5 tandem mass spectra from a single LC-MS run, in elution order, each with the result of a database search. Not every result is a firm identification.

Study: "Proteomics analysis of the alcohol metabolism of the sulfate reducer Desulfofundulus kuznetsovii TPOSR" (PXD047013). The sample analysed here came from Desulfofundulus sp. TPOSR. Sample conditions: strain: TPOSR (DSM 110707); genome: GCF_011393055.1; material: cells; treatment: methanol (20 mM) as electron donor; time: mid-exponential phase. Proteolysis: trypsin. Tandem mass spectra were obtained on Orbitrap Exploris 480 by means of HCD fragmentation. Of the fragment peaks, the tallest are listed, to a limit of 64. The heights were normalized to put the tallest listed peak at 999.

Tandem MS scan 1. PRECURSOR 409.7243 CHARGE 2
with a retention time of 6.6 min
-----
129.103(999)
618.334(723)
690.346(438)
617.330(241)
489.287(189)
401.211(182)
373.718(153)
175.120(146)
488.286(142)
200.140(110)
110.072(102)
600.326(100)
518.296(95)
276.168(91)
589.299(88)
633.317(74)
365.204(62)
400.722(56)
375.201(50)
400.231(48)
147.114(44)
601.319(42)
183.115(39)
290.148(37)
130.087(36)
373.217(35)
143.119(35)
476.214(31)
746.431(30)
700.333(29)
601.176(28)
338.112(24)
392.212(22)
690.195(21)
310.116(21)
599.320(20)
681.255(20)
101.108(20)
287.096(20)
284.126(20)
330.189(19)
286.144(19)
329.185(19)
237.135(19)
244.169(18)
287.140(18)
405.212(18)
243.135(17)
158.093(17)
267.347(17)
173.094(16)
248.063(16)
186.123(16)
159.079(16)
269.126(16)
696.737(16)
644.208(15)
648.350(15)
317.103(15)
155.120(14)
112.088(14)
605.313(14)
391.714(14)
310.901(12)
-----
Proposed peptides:
1) KAVDETR - moderate, 75%
Assignments: 101.108 = a1+, 112.088 = immonium R-NH3, 158.093 = y1-NH3+, 175.120 = y1+, 183.115 = b2-NH3+, 200.140 = b2+, 276.168 = y2+, 286.144 = internal AVD, 400.722 = precursor-H2O++, 401.211 = precursor-NH3++, 405.212 = y3+, 690.346 = y6+

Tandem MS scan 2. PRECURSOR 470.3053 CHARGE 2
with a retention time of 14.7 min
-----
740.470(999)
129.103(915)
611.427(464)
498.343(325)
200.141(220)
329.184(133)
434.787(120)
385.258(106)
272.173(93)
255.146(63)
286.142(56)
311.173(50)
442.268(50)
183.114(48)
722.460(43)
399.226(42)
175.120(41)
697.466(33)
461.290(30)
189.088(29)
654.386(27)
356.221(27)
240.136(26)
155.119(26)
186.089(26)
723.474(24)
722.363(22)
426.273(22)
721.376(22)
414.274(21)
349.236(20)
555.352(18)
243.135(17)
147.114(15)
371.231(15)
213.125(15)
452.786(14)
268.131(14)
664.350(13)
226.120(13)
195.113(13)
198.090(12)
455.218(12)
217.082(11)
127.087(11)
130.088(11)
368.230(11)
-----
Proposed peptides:
1) KAELPLLR - very low, 25%
Assignments: 175.120 = y1+, 183.114 = b2-NH3+, 200.141 = b2+, 213.125 = b4-NH3++, 243.135 = internal EL, 311.173 = b3-H2O+, 329.184 = b3+, 414.274 = a4+, 442.268 = b4+, 498.343 = y4+, 611.427 = y5+, 722.460 = y6-H2O+, 740.470 = y6+

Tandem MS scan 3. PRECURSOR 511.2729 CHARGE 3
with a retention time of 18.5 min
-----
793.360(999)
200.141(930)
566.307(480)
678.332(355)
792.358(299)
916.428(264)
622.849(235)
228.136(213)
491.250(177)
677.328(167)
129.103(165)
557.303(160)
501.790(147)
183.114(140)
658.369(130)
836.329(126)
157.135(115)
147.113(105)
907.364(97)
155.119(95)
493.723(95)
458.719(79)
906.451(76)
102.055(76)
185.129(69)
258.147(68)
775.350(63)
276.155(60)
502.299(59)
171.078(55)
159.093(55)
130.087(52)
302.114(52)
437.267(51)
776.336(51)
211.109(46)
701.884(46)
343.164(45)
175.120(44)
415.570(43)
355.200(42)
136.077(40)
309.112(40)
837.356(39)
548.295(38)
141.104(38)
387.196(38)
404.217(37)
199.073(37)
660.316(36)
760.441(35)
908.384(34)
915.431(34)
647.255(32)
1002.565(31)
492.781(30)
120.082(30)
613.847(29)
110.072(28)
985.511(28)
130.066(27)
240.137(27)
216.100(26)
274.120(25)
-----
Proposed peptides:
1) ESALEEIAREKEK - very high, 99%
Assignments: 102.055 = a1+, 129.103 = y1-H2O+, 130.066 = y2-NH3++, 130.087 = y1-NH3+, 147.113 = y1+, 199.073 = b2-H2O+, 258.147 = y2-H2O+, 276.155 = y2+, 415.570 = y10+++, 437.267 = y7++, 492.781 = y8-H2O++, 501.790 = y8++, 557.303 = y9-H2O++, 566.307 = y9++, 613.847 = y10-H2O++, 622.849 = y10++, 658.369 = y11++, 701.884 = y12++, 760.441 = y6+, 1002.565 = y8+

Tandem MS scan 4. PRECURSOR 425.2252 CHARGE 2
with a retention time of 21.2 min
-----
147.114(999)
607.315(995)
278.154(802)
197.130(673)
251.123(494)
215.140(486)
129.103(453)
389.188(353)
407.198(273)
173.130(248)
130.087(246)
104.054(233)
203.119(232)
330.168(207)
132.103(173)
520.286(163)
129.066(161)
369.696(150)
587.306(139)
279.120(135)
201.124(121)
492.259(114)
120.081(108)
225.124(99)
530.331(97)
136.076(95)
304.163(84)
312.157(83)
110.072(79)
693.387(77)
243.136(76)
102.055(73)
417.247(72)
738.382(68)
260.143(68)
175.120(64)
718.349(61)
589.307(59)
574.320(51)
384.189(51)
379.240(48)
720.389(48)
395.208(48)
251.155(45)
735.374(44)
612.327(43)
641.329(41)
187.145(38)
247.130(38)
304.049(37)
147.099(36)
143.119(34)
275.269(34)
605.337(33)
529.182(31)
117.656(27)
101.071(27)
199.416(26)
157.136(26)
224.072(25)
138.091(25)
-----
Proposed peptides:
1) EISLEMK - high, 95%
Assignments: 102.055 = a1+, 104.054 = immonium M, 129.103 = y1-H2O+, 130.087 = y1-NH3+, 147.114 = y1+, 173.130 = internal IS-CO, 201.124 = internal IS, 215.140 = a2+, 225.124 = b2-H2O+, 243.136 = b2+, 260.143 = y2-H2O+, 278.154 = y2+, 304.163 = y5++, 312.157 = b3-H2O+, 330.168 = b3+, 389.188 = y3-H2O+, 407.198 = y3+, 520.286 = y4+, 589.307 = y5-H2O+, 607.315 = y5+

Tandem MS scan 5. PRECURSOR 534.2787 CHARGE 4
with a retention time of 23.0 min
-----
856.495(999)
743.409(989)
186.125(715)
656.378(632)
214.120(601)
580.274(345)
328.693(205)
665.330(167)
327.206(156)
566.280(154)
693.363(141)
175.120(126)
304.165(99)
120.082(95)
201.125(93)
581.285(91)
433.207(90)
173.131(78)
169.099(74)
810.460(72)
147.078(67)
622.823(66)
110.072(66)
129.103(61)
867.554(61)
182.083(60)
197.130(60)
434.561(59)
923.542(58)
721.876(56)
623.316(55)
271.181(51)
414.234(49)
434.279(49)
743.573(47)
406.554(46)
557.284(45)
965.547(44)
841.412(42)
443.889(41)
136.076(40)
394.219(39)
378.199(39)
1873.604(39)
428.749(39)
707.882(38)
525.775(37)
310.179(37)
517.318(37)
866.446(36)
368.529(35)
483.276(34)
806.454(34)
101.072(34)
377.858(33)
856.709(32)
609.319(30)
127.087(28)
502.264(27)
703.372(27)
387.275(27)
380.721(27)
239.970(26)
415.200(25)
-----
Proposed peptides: unidentified